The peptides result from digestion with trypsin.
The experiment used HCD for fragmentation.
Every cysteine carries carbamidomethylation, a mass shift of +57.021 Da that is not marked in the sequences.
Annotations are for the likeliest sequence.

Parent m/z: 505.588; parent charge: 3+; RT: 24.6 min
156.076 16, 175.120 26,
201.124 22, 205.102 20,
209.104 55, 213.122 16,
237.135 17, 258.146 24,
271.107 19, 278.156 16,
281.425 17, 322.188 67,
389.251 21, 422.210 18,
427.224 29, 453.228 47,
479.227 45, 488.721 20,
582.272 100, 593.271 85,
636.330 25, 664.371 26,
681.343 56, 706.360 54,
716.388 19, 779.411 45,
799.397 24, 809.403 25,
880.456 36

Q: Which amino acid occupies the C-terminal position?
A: Lysine (K)

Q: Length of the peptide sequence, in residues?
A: Its length is 14 residues.

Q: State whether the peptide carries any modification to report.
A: No modification to report.

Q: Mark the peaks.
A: [(209.104, "b2"), (278.156, "y2"), (322.188, "b3"), (422.210, "y4"), (453.228, "b4"), (479.227, "y5"), (582.272, "b5"), (593.271, "y6"), (681.343, "b6"), (706.360, "y7"), (809.403, "b7")]

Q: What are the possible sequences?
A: AHIMEVQINGGSMK [99%]